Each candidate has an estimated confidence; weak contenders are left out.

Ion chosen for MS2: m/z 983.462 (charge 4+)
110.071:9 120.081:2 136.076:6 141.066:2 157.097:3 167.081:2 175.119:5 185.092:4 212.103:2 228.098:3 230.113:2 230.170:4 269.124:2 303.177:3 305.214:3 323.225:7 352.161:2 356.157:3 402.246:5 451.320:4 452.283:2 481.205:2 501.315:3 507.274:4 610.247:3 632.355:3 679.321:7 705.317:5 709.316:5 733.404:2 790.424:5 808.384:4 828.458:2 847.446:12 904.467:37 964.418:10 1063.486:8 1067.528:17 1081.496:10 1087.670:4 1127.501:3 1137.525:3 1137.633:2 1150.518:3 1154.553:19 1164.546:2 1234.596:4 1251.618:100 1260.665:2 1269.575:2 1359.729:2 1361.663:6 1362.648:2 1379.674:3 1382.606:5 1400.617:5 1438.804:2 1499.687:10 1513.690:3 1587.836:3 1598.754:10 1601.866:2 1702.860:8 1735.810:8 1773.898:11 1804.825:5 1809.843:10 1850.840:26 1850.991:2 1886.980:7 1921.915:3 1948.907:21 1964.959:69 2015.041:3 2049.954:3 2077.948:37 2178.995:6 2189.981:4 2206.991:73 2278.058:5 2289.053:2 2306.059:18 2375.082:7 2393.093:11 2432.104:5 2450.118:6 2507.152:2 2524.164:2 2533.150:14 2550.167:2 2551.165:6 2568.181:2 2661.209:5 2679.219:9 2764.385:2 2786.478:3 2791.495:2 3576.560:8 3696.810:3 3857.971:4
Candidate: [TMTpro]-SDGDTDSVSTMVVHDVEEVSGTQPSYGGGTMVVQR
Match confidence: 99%
Alternative assignments: none found
Modified residues: a TMTpro tag on the N-terminus
Calculated monoisotopic mass: 3929.8220 Da
Matched intensity: 46%
Residues the ladder does not order: S1-D2, G3-D4, T5-V8, S9-T10, V16-T22
Interpreted peaks: immonium H 110.07; immonium Y 136.08; int PS-CO 157.10; int PS-H2O 167.08; y1 175.12; int PS 185.09; int TQ-H2O 212.10; int TQ 230.11; y2 303.18; whole tag 305.21; int VHD 352.16; y3 402.25; int HDVE 481.21; y4 501.32; b2 507.27; y5 632.36; b4 679.32; y6 733.40; y7 790.42; y8 847.45; y9 904.47; b7-H2O 964.42; b8-H2O 1063.49; y10 1067.53; b8 1081.50; y11-NH3 1137.53; b9-H2O 1150.52; y11 1154.55; y12-NH3 1234.60; y12 1251.62; b10 1269.58; y13-H2O 1361.66; y13-NH3 1362.65; y13 1379.67; b11-H2O 1382.61; b11 1400.62; b12 1499.69; b13 1598.75; b14 1735.81; b15 1850.84; y21-NH3 2179.00; b18-H2O 2189.98; b19-H2O 2289.05

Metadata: The sample analysed here came from Rattus norvegicus. The sample was digested using trypsin. Note that the instrument was Q Exactive HF.